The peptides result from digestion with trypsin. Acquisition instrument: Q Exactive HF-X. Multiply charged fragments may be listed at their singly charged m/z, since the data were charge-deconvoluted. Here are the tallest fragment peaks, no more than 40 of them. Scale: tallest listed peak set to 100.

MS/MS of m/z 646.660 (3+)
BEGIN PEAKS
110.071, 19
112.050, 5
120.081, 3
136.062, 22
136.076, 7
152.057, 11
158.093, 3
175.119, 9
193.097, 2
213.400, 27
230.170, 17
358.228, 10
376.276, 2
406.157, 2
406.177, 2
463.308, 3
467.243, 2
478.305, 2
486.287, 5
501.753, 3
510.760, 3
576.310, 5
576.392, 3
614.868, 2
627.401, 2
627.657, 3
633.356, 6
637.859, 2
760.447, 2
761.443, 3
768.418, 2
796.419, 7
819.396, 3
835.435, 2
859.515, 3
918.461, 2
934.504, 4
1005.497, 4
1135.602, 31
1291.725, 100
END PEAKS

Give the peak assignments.
110.071 H immonium | 230.170 intact tag | 358.228 b1 | 175.119 y1 | 136.076 Y immonium | 796.419 b4 | 633.356 b3 | 486.287 b2 | 576.310 y6 | 1005.497 y10 | 158.093 y1-NH3 | 819.396 y8 | 120.081 F immonium | 501.753 b6-H2O^2 | 510.760 b6^2 | 918.461 y9 | 467.243 b5^2

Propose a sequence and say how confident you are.
(tmt)-QQFYHSVQDLSGGSR
Confidence: 0.99
Could also be: nothing close